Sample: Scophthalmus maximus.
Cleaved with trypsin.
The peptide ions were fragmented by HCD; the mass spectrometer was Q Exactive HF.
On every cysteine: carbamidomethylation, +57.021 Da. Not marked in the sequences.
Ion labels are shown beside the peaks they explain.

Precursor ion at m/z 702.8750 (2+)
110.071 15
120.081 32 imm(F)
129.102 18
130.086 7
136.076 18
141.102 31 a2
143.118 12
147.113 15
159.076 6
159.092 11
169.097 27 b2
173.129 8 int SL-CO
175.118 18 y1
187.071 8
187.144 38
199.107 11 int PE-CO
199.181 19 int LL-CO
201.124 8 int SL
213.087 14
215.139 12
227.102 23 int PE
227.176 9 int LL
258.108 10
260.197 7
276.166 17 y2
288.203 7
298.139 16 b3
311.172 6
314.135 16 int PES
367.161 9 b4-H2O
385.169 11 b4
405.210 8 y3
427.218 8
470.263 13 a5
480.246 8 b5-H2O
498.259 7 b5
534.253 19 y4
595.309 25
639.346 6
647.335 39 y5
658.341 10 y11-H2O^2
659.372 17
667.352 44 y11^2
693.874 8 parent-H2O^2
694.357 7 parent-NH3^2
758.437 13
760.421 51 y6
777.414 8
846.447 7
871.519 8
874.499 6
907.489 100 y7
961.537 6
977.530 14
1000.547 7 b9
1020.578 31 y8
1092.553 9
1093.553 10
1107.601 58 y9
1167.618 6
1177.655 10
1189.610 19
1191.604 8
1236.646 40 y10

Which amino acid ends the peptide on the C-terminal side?
Arginine (R)

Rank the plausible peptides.
1) APESLFLLEETR - 0.99
Looks chimeric with: TLPDSLTTWEIK, 2+, precursor 702.38. Ions: 147.113: y1, 215.139: b2, 260.197: y2, 427.218: b4, 777.414: y6, 977.530: y8, 1092.553: y9, 1189.610: y10